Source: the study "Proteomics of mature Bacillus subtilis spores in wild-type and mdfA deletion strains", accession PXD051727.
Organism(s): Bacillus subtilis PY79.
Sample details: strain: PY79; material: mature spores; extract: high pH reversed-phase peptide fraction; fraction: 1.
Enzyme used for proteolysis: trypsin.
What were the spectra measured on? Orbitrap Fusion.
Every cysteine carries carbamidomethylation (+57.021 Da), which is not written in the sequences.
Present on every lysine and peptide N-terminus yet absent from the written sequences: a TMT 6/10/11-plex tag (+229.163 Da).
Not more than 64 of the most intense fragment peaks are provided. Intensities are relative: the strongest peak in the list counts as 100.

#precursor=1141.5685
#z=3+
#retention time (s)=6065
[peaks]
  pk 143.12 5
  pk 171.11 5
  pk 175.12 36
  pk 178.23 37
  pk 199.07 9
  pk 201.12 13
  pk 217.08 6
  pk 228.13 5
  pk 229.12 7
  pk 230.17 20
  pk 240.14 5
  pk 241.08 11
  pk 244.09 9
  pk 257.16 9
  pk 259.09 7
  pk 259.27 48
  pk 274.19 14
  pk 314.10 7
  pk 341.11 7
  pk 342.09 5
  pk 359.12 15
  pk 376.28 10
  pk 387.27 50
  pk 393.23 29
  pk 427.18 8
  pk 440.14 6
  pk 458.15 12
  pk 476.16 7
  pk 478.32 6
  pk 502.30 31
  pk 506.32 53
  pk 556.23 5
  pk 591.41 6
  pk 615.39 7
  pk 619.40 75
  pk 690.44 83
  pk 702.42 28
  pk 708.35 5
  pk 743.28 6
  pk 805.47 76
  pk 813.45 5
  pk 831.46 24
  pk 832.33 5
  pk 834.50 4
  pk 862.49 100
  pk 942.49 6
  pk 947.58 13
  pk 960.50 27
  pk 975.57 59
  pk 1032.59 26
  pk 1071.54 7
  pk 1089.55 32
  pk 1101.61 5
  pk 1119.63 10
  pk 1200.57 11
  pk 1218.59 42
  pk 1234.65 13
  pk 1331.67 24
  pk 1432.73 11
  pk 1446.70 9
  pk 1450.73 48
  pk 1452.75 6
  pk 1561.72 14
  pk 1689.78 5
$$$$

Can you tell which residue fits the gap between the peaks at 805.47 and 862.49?
Delta = 57.02; match: glycine (G) (residue mass 57.02).

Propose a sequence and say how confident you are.
YLLAN(+0.98)GLGSDTDIAVQDDIEEEESLDIVR
ID confidence: 0.99

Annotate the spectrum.
int GL-28 = 143.12, int GL = 171.11, y1 = 175.12, int DT-18 = 199.07, int SL = 201.12, int DT = 217.08, int VQ = 228.13, int DI = 229.12, cleaved tag = 230.17, int EE-18 = 241.08, int QD = 244.09, y2-17 = 257.16, int EE = 259.09, y2 = 274.19, int QDD = 359.12, y3 = 387.27, b1 = 393.23, a2 = 478.32, y4 = 502.30, b2 = 506.32, a3 = 591.41, y5 = 615.39, b3 = 619.40, b4 = 690.44, y6 = 702.42, b5 = 805.47, y7-18 = 813.45, y7 = 831.46, a6 = 834.50, b6 = 862.49, y8-18 = 942.49, a7 = 947.58, y8 = 960.50, b7 = 975.57, b8 = 1032.59, y9-18 = 1071.54, y9 = 1089.55, b9-18 = 1101.61, b9 = 1119.63, y10-18 = 1200.57, y10 = 1218.59, b10 = 1234.65, y11 = 1331.67, b12-18 = 1432.73, y12 = 1446.70, b12 = 1450.73, y13 = 1561.72, y14 = 1689.78

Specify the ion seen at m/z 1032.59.
At m/z 1032.59 the ion is b8, which denotes the first 8 residues (YLLANGLG), charge 1+.